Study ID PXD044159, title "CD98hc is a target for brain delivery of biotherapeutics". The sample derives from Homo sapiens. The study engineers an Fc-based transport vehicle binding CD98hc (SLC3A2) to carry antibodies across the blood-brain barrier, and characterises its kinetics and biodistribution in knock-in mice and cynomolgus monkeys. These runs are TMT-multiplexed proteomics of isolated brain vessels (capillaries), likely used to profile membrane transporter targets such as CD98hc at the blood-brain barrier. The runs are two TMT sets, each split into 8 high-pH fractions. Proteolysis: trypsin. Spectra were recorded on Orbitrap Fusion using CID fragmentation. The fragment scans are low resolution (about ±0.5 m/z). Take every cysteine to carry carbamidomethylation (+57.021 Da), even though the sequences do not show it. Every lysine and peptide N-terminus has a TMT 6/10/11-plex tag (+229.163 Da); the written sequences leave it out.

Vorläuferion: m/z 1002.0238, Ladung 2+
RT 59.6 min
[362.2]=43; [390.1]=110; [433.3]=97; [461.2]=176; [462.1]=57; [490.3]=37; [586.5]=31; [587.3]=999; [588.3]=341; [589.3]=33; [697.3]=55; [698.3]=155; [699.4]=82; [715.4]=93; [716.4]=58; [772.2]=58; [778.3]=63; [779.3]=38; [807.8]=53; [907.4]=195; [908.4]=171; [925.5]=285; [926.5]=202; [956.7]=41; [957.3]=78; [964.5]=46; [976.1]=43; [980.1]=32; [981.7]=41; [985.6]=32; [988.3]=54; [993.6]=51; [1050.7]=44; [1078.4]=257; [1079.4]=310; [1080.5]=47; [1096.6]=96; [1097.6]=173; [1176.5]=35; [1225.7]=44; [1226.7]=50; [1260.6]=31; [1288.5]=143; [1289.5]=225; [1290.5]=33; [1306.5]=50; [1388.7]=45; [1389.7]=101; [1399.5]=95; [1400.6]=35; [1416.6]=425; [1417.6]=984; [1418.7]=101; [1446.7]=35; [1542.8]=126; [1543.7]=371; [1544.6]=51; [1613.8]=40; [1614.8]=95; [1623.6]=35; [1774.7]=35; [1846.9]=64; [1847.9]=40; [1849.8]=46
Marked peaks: 587.3 -> y4 | 1416.6 -> b11 | 588.3 -> y4 13C | 925.5 -> y7 | 1078.4 -> b8 | 926.5 -> y7 13C | 907.4 -> b6 | 461.2 -> b2 | 698.3 -> y5-NH3 | 1288.5 -> b10 | 1542.8 -> y13 | 390.1 -> b1 | 433.3 -> y2 | 1096.6 -> y9 | 1399.5 -> b11-NH3 | 715.4 -> y5 | 699.4 -> y5-NH3 13C | 778.3 -> b5 | 462.1 -> b2 13C | 697.3 -> y5-H2O | 964.5 -> b7 | 1225.7 -> y10 | 362.2 -> a1 | 1613.8 -> y14 | 779.3 -> b5 13C | 490.3 -> y3 | 1400.6 -> b11-NH3 13C | 1260.6 -> a10
Peptide: CAPGYEGNPIQPGGK
Estimated confidence: 0.99
Not ruled out: nothing close
Molecular formula: C82[13C]8H141N21[15N]2O26S
Monoisotopic mass: 2002.0348 Da
Explained intensity: 54%
Bond coverage: 10 of 14
Species: Homo sapiens